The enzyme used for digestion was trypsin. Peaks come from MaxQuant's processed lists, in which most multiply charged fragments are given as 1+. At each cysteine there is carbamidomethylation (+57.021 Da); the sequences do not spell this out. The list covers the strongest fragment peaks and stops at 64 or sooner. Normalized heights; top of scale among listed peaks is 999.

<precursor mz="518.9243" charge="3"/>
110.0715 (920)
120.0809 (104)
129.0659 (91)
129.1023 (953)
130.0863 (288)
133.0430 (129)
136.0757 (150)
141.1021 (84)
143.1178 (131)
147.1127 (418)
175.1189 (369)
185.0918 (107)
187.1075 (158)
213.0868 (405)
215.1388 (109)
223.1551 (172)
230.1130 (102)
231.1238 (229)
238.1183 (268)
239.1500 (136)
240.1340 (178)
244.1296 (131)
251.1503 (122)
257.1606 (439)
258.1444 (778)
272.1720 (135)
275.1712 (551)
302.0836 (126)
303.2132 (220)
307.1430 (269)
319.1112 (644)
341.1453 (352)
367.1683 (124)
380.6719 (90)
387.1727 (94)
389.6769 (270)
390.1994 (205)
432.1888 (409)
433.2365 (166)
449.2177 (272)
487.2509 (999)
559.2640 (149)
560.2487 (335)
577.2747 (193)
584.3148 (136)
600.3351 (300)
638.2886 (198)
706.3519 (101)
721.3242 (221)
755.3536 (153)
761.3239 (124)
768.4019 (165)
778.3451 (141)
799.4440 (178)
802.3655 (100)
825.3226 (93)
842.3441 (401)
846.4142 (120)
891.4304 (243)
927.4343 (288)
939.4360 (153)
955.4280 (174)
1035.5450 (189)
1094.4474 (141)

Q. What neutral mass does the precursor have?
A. 1553.751 Da, the result of (m/z minus 1.00728) times 3.

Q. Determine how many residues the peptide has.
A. Its length is 13 residues.

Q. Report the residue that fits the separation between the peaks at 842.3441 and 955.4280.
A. Subtraction gives 113.0839, which matches the residue mass of leucine or isoleucine (L/I) (113.0841).

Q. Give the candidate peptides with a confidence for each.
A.
1. KHQEDM[Oxidation]GLLPDQK: confident, 99%

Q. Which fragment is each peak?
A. imm. H = 110.0715, y1-18 = 129.1023, y1-17 = 130.0863, y1 = 147.1127, y4^2 = 244.1296, y2-18 = 257.1606, y2-17 = 258.1444, y2 = 275.1712, int(PDQ) = 341.1453, y3 = 390.1994, y4 = 487.2509, y5 = 600.3351, b5 = 638.2886, b6-64 = 721.3242, b7-64 = 778.3451, b7-17 = 825.3226, b7 = 842.3441, b8-64 = 891.4304, a8 = 927.4343, b8 = 955.4280

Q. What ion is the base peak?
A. The ion y4 gives the peak at m/z 487.2509; it corresponds to the last 4 residues (PDQK), charge 1+.